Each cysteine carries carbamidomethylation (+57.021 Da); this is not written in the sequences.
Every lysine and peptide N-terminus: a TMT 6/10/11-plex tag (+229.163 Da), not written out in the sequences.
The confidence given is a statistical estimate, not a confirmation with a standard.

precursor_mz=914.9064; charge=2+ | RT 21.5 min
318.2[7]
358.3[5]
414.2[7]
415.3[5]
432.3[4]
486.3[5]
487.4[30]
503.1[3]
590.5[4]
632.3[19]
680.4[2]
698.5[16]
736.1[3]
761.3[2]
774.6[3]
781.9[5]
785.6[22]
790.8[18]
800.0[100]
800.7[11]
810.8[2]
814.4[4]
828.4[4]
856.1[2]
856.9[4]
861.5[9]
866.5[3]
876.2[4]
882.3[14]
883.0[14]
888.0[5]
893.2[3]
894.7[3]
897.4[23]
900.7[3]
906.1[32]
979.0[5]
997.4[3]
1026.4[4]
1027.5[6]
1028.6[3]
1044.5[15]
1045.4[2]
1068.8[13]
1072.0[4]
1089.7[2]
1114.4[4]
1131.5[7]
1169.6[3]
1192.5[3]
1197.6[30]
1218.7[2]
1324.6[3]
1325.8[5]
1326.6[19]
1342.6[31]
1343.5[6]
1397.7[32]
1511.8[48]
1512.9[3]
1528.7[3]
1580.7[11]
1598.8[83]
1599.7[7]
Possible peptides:
1. AGEPNSPDAEEANSPD - near certain, 99%
Modified residues: only the fixed ones
Molecular formula: C71[13C]4H114N19[15N]O33
Share of listed intensity explained: 64%
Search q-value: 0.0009
Taxon: Homo sapiens
Observed mass: 1827.798 Da
Peak labels:
318.2 y3
432.3 y4
632.3 y6
761.3 y7
1044.5 y10
1131.5 y11
1342.6 y13
1528.7 y15
358.3 b2
487.4 b3
698.5 b5
785.6 b6
882.3 b7
997.4 b8
1197.6 b10
1326.6 b11
1397.7 b12
1511.8 b13
1598.8 b14
414.2 y4-18
486.3 y5-17
814.4 y8-18
1026.4 y10-18
1027.5 y10-17
1324.6 y13-18
680.4 b5-18
1580.7 b14-18
1169.6 a10
906.1 parent-18^2
1028.6 y10-17 M+1
1045.4 y10 M+1
1343.5 y13 M+1
1512.9 b13 M+1
1599.7 b14 M+1

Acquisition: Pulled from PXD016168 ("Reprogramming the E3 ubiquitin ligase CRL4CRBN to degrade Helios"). This sample is of Homo sapiens origin. Digestion of the proteins employed trypsin. Note that the data were acquired on Orbitrap Fusion Lumos with CID fragmentation. MS2 resolution: low (0.5 m/z tolerance).